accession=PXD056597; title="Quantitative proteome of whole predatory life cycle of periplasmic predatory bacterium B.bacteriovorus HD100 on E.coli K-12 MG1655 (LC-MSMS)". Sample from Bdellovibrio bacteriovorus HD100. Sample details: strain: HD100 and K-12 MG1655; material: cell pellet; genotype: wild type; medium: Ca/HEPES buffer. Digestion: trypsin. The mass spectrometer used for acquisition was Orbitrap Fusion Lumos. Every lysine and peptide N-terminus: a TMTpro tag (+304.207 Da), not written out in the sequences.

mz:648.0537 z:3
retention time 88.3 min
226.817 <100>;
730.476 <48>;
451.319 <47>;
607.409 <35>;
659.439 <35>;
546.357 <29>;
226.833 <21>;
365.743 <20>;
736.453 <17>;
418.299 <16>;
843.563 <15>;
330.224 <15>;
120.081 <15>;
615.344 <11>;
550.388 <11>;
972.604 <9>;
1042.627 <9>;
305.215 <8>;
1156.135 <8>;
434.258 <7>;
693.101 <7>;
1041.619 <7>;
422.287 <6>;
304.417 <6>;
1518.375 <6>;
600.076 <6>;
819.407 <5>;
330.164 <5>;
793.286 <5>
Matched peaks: 451.319: y1, 550.388: y2, 607.409: y3, 736.453: y4, 418.299: b1, 546.357: b2, 659.439: b3, 730.476: b4, 843.563: b5, 972.604: b6, 1041.619: b7-H2O, 330.164: LES internal, 120.081: immonium F, 305.215: whole tag, 1042.627: b7-H2O isotope
Top hit: IQIALESFEGVK - 99%
Theoretical neutral mass: 1941.1432 Da | Error: -2.0 ppm | Intensity explained: 58% | Bonds covered: 10 of 11 | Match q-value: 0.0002 | Neutral mass: 1941.139 Da